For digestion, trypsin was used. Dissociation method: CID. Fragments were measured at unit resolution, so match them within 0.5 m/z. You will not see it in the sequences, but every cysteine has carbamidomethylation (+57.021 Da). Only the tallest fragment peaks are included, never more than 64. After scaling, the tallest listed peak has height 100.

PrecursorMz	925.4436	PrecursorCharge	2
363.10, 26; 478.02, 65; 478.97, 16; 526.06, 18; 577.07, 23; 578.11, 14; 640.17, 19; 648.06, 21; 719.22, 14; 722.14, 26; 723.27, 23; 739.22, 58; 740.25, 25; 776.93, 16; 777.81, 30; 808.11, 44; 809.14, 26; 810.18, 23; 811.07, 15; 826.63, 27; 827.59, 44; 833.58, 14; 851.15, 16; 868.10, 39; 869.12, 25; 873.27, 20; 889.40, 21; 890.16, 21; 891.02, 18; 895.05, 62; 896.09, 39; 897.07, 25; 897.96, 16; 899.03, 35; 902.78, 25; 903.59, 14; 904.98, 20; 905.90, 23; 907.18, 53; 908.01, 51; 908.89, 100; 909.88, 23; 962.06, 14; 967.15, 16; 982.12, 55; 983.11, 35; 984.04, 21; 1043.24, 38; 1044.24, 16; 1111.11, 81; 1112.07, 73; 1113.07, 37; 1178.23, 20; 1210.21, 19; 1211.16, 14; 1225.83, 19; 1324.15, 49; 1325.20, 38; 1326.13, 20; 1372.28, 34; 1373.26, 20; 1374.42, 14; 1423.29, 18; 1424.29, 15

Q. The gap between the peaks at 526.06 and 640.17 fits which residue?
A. The gap is 114.11, which matches asparagine (N), residue mass 114.04.

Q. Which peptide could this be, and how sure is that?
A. IAEIVNVESSCAVDGMR
Estimated confidence: 99%

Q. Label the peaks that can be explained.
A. 1111.11 -> y10, 478.02 -> y4, 895.05 -> y8, 739.22 -> b7, 982.12 -> y9, 1324.15 -> y12, 808.11 -> y7, 868.10 -> b8, 896.09 -> y8 13C, 1325.20 -> y12 13C, 983.11 -> y9 13C, 1372.28 -> b13, 722.14 -> b7-NH3, 363.10 -> y3, 809.14 -> y7 13C, 869.12 -> b8 13C, 740.25 -> b7 13C, 577.07 -> y5, 648.06 -> y6, 1373.26 -> b13 13C, 1210.21 -> y11, 640.17 -> b6, 526.06 -> b5, 1423.29 -> y13, 851.15 -> b8-NH3, 478.97 -> y4 13C, 1424.29 -> y13 13C, 1211.16 -> y11 13C

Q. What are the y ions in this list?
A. y3, y4, y5, y6, y7, y8, y9, y10, y11, y12 and y13.

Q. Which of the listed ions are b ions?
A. b5, b6, b7, b8 and b13.

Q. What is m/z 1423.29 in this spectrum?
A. m/z 1423.29 corresponds to y13, i.e. the last 13 residues (VNVESSCAVDGMR), charge 1+.

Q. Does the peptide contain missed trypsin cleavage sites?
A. No missed sites.